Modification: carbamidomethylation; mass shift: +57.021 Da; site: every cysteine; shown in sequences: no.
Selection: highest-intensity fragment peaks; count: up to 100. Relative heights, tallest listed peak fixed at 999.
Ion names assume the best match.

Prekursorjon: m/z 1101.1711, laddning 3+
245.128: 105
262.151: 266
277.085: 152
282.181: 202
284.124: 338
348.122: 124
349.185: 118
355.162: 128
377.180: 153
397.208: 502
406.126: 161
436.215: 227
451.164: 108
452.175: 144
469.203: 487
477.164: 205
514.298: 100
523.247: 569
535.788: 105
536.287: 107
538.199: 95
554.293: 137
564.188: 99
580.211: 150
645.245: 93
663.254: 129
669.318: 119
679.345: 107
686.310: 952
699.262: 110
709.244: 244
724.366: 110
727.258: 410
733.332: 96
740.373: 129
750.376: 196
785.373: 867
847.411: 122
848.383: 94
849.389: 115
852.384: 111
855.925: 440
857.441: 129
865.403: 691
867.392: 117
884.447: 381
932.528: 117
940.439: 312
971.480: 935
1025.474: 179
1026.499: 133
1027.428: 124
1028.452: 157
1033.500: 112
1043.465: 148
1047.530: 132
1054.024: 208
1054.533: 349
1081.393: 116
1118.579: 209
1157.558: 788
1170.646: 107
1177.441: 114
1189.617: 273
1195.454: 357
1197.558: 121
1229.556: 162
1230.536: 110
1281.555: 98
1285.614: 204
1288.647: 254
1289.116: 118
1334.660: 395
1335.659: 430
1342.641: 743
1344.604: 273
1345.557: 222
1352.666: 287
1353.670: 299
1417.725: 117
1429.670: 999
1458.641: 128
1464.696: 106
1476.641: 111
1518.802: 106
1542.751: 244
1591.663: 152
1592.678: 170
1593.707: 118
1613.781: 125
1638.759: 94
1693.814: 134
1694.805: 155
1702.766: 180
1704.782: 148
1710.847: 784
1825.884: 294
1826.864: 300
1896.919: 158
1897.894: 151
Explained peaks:
245.128  y2-NH3
262.151  y2
277.085  int. M(+15.99)E
282.181  int. PLA
284.124  b3-CH4SO
348.122  b3
349.185  y3
355.162  int. PADA
397.208  int. PLAD
406.126  int. M(+15.99)EE
436.215  y4
469.203  int. PADAN
477.164  b4
523.247  y5
554.293  int. PALSGQ
686.310  y6
699.262  a6
709.244  b6-H2O
727.258  b6
785.373  y7
847.411  y16-NH3(2+)
855.925  y16(2+)
884.447  y8
940.439  y18-NH3(2+)
971.480  y9
1054.024  y20(2+)
1054.533  y20(2+) M+1
1157.558  y10
1177.441  b11-H2O
1195.454  b11
1285.614  y11
1342.641  y12
1429.670  y13
1476.641  b14
1542.751  y14
1591.663  b15
1592.678  b15 M+1
1613.781  y15
1693.814  y16-NH3
1694.805  y16-NH3 M+1
1710.847  y16
1825.884  y17
1896.919  y18
Peptide candidates:
- AM(+15.99)EESYPADANPLADPALSGQWSVVYSSSSR (prob. 0.99)
Modified residues: oxidation on M2
Calculated monoisotopic mass: 3300.4881 Da
Mass error: +1.0 ppm
Bond coverage: 21 of 30
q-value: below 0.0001
Protein match: Plastid lipid-associated protein/fibrillin conserved domain-containing protein (Esi_0044_0134, D8LNG8)
Location: 281-311
Taxon: Ectocarpus siliculosus
Precursor neutral mass: 3300.491 Da
Order taken from the database: A1-E3, S5-Y6, P7-N11, P12-L13, S30-R31

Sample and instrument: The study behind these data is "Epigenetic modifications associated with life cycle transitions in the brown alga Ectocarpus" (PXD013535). Source organism: Ectocarpus siliculosus. The sample: strain: Ec32; material: histones from isolated nuclei; extract: acid-extracted histones, SDS-PAGE gel band, protease digest. The protease used was trypsin. The measurements used Q Exactive HF-X as the mass spectrometer and HCD for fragmentation.